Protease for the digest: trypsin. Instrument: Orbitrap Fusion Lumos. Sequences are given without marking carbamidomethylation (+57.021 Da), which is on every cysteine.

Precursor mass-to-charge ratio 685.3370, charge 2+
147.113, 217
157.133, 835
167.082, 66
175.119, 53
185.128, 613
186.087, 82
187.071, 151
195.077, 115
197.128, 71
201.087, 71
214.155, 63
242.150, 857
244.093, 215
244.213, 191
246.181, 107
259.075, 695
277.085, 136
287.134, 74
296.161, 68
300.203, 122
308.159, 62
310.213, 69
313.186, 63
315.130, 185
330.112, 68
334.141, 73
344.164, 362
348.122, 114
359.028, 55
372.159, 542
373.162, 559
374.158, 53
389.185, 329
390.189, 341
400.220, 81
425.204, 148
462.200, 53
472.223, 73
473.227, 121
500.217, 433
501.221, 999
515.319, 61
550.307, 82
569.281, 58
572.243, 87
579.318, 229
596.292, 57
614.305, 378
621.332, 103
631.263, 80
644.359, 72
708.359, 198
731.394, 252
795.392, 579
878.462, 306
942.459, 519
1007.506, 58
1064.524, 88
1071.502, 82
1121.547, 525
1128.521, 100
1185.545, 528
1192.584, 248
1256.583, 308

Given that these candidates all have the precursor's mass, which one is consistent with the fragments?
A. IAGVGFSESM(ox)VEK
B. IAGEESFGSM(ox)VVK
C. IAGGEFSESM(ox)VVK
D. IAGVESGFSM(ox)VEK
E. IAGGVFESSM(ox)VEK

Candidate C.

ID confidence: 0.99
Identified fragments: b(3)+ at 242.15, a(2)+ at 157.13, b(2)+ at 185.13, y(7)+ at 795.39, y(11)+ at 1185.55, y(11)-CH4SO+ at 1121.55, y(8)+ at 942.46, y(12)+ at 1256.58, y(8)-CH4SO+ at 878.46, y(7)-CH4SO+ at 731.39, y(12)-CH4SO+ at 1192.58, y(5)+ at 579.32, y(1)+ at 147.11, int. GGE at 244.09, y(6)+ at 708.36, int. AGGE at 315.13, y(2)+ at 246.18, y(10)+ at 1128.52, y(10)-CH4SO+ at 1064.52, y(9)+ at 1071.50, int. AGG at 186.09, int. GEF at 334.14, y(6)-CH4SO+ at 644.36, a(3)+ at 214.16, y(5)-CH4SO+ at 515.32, y(9)-CH4SO+ at 1007.51